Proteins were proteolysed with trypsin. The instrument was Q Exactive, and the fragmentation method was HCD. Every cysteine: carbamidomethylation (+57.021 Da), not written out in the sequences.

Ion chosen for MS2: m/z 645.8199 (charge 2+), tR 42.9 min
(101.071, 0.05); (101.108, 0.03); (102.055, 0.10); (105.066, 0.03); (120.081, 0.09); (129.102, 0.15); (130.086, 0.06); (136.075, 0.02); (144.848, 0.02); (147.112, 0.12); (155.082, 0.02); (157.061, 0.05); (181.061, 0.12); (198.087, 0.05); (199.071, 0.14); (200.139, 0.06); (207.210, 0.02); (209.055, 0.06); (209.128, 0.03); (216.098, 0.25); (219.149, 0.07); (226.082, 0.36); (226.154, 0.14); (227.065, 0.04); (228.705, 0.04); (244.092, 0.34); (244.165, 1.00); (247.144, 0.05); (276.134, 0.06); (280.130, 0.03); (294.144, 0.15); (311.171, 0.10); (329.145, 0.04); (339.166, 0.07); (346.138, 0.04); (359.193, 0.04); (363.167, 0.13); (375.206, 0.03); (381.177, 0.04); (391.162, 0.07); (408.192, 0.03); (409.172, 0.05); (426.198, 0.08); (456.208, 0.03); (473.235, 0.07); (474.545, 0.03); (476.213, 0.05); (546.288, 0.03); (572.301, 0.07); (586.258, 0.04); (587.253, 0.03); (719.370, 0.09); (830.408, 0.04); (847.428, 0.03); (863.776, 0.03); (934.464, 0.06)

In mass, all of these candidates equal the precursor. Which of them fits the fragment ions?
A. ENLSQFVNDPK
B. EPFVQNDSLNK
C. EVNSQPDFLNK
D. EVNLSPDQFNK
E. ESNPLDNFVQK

Candidate A: ENLSQFVNDPK.

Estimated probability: 99%
Fragment ions:
ion	m/z
imm Q	101.071
imm K	101.108
a1	102.055
imm F	120.081
y1-H2O	129.102
y1-NH3	130.086
y1	147.112
a2	216.098
int FV-CO	219.149
b2-H2O	226.082
y2-H2O	226.154
b2-NH3	227.065
b2	244.092
y2	244.165
int FV	247.144
int QF	276.134
int VND	329.145
b3-H2O	339.166
y3	359.193
int SQF	363.167
b4-H2O	426.198
y4-NH3	456.208
y4	473.235
int FVND	476.213
y5	572.301
y6	719.370
y7-NH3	830.408
y7	847.428
y8	934.464